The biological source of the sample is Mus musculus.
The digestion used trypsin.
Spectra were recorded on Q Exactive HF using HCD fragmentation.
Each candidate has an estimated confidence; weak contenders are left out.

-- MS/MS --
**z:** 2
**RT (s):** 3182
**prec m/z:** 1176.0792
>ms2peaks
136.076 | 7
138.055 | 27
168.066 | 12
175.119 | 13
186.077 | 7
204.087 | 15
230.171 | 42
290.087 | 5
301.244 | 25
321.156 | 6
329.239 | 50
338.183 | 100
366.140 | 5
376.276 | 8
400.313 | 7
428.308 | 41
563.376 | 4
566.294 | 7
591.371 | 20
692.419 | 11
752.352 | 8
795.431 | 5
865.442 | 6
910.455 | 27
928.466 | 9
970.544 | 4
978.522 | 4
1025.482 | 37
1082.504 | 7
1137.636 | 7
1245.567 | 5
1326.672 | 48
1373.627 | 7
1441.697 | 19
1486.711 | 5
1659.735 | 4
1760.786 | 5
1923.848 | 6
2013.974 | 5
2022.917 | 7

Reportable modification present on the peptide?
Yes, record a TMT 6/10/11-plex tag on the N-terminus.

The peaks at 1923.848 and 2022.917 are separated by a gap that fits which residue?
The peaks are 99.069 apart, matching valine (V) with residue mass 99.068.

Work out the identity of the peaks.
175.12: y_1 +R, 338.18: y_2 +Y, 566.29: y_4 +ID, 752.35: y_6 +GE, 865.44: y_7 +L, 978.52: y_8 +L, 1326.67: y_11 +GYQ, 1441.70: y_12 +D, 1659.74: y_14 +CD, 1760.79: y_15 +T, 1923.85: y_16 +Y, 2022.92: y_17 +V, 329.24: b_1 +(+229.16)-V, 428.31: b_2 +V, 591.37: b_3 +Y, 692.42: b_4 +T, 795.43: b_5 +C, 910.46: b_6 +D, 1025.48: b_7 +D, 1082.50: b_8 +G, 1245.57: b_9 +Y, 1373.63: b_10 +Q, 1486.71: b_11 +L, 2013.97: b_16, 321.16: y_2-NH3, 301.24: a_1, 400.31: a_2, 563.38: a_3, 136.08: immonium Y, 230.17: whole tag

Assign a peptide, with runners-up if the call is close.
(+229.16)-VVYTCDDGYQLLGEIDYR (99%)

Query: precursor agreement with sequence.
theoretical_mz=1176.0750; error=+3.6 ppm.